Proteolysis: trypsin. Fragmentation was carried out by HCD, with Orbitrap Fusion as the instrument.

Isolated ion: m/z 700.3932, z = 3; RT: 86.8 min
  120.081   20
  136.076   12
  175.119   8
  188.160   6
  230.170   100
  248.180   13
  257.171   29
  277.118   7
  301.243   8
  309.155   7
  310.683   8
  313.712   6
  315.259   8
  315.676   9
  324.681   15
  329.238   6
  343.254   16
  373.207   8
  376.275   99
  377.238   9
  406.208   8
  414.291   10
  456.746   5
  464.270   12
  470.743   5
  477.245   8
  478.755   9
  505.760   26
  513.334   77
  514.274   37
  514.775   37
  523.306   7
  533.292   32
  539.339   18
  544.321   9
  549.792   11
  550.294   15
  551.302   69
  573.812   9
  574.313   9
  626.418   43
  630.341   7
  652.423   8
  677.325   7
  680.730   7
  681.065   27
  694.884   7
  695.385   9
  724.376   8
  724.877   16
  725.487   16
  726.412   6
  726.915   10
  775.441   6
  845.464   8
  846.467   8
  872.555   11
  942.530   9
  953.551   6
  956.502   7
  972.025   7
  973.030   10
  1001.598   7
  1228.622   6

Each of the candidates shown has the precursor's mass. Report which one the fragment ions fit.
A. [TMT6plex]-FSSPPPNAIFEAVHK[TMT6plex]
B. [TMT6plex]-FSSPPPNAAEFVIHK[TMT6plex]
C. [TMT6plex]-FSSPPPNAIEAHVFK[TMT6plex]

B fits best. The counts of b and y ions that match are 8 for A, 13 for B and 6 for C.

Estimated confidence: 99%
Peak annotations: 230.170 cleaved tag; 376.275 y1; 513.334 y2; 551.302 b3; 626.418 y3; 533.292 b3-H2O; 257.171 y2^2+; 120.081 immonium F; 725.487 y4; 464.270 b2; 872.555 y5; 726.915 y11^2+ M+1; 377.238 b1; 406.208 int(PPPN); 477.245 int(PPPNA); 1001.598 y6; 277.118 int(EF); 523.306 a3; 309.155 int(PPN); 956.502 b7; 630.341 b4-H2O; 313.712 y3^2+; 726.412 y11^2+